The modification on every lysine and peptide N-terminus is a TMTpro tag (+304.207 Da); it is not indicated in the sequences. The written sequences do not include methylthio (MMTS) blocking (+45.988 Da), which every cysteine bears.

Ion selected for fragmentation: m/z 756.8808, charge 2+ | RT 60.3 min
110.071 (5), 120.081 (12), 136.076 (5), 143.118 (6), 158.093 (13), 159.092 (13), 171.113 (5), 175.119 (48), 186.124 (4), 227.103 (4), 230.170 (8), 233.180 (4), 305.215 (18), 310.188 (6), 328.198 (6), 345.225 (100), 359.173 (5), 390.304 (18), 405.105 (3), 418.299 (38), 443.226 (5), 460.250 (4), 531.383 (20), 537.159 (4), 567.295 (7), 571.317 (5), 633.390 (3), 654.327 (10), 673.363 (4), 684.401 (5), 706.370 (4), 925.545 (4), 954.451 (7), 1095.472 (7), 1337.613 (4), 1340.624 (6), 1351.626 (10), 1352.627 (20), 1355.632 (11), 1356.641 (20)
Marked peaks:
345.225 → y3
175.119 → y1
418.299 → b1
390.304 → a1
305.215 → tag ion
159.092 → imm. W
158.093 → y1-NH3
654.327 → b3
954.451 → b5
1095.472 → y9
567.295 → b2
143.118 → internal GL-CO
328.198 → y3-NH3
443.226 → y4-NH3
171.113 → internal GL
537.159 → internal CSWN
673.363 → y6
460.250 → y4
Hits: {"ICSWNVDGLR": "99%"}
Error: -5.2 ppm
Backbone bonds with an ion: 8 of 9
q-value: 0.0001
Source protein: DNA repair nuclease/redox regulator APEX1 (APEX1, P27695)
Position in protein: 64-73
Neutral mass: 1511.747 Da
Order not shown by the fragments: G8-L9

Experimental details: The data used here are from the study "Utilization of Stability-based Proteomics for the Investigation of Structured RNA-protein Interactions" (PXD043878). The sample was obtained from Homo sapiens. Experimental condition: strain: LNCaP; material: nuclear lysate. The peptides come from proteins digested with trypsin. Instrument: Orbitrap Exploris 480; fragmentation: HCD.